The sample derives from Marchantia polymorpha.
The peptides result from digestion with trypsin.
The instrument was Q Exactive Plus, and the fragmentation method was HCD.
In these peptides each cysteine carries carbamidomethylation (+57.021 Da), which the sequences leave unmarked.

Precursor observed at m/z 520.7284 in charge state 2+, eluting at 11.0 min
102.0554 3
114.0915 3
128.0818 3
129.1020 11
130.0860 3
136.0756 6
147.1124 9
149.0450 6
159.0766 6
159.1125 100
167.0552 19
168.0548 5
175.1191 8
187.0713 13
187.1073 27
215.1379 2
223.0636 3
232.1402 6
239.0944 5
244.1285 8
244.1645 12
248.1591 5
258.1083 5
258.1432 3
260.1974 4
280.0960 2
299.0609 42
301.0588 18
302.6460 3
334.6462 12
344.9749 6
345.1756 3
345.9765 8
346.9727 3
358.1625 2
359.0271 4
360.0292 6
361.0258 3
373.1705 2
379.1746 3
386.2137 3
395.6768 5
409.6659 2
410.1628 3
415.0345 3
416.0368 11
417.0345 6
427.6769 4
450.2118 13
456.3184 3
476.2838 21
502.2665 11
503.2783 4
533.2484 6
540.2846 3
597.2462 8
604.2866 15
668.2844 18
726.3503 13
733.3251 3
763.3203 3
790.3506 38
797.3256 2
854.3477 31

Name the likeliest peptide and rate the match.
{"SVGEAM(ox)AM(ox)GR": 0.99}

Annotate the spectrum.
* 102.0554 = imm. E
* 159.1125 = a2
* 175.1191 = y1
* 187.1073 = b2
* 232.1402 = y2
* 244.1285 = b3
* 258.1083 = internal GEA
* 302.6460 = y6-CH4SO^2+
* 334.6462 = y6^2+
* 345.1756 = a4
* 373.1705 = b4
* 379.1746 = y3
* 386.2137 = y4-CH4SO
* 395.6768 = y8-CH4SO^2+
* 427.6769 = y8^2+
* 450.2118 = y4
* 533.2484 = y5-CH4SO
* 597.2462 = y5
* 604.2866 = y6-CH4SO
* 668.2844 = y6
* 733.3251 = y7-CH4SO
* 790.3506 = y8-CH4SO
* 797.3256 = y7
* 854.3477 = y8

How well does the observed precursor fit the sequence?
The theoretical value, m/z 520.7286, yields a relative error of -0.4 ppm.

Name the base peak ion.
The peak at m/z 159.1125 comes from a2, that is, the first 2 residues (SV), charge 1+, minus CO.

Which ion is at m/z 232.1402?
m/z 232.1402: y2, the last 2 residues (GR), charge 1+.